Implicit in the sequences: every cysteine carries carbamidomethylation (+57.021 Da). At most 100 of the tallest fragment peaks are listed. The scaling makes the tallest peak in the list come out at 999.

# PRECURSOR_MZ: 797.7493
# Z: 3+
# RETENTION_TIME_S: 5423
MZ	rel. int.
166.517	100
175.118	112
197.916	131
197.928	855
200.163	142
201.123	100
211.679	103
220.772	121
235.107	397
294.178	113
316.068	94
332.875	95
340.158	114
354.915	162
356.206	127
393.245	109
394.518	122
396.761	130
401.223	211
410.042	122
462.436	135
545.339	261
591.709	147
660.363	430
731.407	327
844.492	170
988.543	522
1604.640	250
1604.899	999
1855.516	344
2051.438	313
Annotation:
- 175.12: y1
- 235.11: a2
- 545.34: y5
- 660.36: y6
- 731.41: y7
- 844.49: y8
- 988.54: y10
Call: DFDQPLTISSVSLGSLADISGLR [90%]
Monoisotopic mass: 2390.2329 Da; Precursor mass error: -2.9 ppm; Matched intensity: 30%; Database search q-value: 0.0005; Organism: Schistosoma mansoni

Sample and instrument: The sample was taken from Schistosoma mansoni. Conditions of this sample: material: esophageal fragment of adult worm; time: adult, 45 days after mouse infection. Enzyme: trypsin. Spectra from Q Exactive HF.